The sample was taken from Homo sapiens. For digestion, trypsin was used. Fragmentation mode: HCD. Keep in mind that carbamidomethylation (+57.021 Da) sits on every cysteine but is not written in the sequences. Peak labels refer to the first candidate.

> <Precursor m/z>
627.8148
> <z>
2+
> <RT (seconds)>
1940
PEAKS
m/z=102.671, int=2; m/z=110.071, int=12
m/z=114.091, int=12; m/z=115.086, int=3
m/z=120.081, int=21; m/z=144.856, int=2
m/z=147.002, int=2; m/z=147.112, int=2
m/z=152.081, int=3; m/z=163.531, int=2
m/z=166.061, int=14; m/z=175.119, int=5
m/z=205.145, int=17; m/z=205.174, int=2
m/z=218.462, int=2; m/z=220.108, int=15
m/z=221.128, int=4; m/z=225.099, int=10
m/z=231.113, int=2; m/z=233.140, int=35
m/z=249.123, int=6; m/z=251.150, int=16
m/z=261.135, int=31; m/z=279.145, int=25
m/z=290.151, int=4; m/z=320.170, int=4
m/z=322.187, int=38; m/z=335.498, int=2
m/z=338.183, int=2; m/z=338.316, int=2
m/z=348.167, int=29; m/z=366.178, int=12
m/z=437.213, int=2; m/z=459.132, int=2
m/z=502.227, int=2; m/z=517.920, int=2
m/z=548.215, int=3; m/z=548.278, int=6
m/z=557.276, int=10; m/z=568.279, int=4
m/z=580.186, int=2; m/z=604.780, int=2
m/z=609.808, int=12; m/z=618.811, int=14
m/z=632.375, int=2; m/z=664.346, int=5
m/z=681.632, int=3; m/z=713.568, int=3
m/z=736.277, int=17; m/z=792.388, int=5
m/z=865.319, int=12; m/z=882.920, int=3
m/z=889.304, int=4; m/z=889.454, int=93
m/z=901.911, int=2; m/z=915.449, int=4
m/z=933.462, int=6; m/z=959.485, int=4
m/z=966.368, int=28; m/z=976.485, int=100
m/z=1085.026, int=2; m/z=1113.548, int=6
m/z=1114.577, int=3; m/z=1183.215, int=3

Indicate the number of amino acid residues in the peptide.
Length: 10 residues.

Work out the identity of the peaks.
[(175.119, "y1"), (322.187, "y2"), (437.213, "y3"), (664.346, "y5"), (889.454, "y7"), (976.485, "y8"), (1113.548, "y9"), (557.276, "y9 2+"), (279.145, "b2"), (366.178, "b3"), (261.135, "b2-H2O"), (348.167, "b3-H2O"), (114.091, "a1"), (251.150, "a2"), (338.183, "a3"), (618.811, "precursor-H2O 2+"), (225.099, "int HS"), (110.071, "imm(H)"), (120.081, "imm(F)")]

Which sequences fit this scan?
#1 [+42.0106]-VHSPQQVDFR (99%)

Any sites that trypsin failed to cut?
There are none.